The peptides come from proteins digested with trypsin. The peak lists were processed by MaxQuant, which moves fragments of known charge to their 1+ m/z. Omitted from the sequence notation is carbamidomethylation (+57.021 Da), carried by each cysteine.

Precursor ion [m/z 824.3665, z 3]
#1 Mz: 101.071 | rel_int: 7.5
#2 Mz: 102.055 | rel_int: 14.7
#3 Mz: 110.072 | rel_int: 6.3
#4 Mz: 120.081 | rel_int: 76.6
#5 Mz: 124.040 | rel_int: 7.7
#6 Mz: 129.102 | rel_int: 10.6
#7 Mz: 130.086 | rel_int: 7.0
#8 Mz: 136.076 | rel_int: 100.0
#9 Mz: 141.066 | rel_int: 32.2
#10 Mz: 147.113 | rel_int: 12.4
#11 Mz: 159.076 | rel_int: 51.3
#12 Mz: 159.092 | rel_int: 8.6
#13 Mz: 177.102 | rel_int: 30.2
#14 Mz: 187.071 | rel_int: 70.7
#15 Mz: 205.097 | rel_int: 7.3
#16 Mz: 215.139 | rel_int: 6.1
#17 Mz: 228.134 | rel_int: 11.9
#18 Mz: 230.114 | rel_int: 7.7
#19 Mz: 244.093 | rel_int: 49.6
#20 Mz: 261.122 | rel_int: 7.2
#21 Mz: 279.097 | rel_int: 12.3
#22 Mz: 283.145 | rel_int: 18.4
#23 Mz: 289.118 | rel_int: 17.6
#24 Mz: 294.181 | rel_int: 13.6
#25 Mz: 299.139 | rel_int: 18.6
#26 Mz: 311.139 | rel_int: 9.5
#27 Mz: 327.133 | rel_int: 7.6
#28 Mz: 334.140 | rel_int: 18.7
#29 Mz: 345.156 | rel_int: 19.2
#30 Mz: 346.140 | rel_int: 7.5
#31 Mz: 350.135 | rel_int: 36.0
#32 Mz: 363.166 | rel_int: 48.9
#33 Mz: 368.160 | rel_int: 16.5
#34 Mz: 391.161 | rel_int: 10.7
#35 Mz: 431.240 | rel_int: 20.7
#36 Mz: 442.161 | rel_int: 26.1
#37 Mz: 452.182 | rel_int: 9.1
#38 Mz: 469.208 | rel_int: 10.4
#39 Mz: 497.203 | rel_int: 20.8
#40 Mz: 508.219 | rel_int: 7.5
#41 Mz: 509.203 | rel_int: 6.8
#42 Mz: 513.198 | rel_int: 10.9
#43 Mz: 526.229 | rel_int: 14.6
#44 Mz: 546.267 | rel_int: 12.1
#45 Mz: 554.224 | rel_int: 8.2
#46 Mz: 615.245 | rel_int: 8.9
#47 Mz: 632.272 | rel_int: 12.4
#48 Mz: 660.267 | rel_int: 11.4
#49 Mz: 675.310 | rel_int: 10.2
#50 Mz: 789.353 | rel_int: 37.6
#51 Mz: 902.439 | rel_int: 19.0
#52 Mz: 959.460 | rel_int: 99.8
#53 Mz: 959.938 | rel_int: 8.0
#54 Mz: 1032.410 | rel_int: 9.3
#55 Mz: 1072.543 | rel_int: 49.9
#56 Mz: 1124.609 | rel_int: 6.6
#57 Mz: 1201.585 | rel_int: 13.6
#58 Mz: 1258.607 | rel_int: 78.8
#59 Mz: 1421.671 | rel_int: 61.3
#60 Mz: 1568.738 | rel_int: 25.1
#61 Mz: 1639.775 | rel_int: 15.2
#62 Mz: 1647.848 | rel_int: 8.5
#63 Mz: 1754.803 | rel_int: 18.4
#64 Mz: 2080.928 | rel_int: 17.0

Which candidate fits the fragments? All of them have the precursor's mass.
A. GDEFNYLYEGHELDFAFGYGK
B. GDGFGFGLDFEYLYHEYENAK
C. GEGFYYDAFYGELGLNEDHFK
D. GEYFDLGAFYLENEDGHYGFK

Select C (GEGFYYDAFYGELGLNEDHFK).

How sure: 99%
Explained peaks:
102.055,imm(E)
110.072,imm(H)
120.081,imm(F)
129.102,y1-H2O
130.086,y1-NH3
136.076,imm(Y)
147.113,y1
159.076,a2
177.102,int GF-CO
187.071,b2
205.097,int GF
228.134,int LN
244.093,b3
279.097,int YD
283.145,int FY-CO
294.181,y2
299.139,int YY-CO
311.139,int FY
327.133,int YY
334.140,int EGF
350.135,int YDA
363.166,a4
368.160,int GFY
391.161,b4
431.240,y3
442.161,int YYD
497.203,int EGFY
513.198,int YYDA
526.229,a5
546.267,y4
554.224,b5
675.310,y5
789.353,y6
902.439,y7
959.460,y8
1032.410,b9-H2O
1072.543,y9
1201.585,y10
1258.607,y11
1421.671,y12
1568.738,y13
1639.775,y14
1754.803,y15
2080.928,y17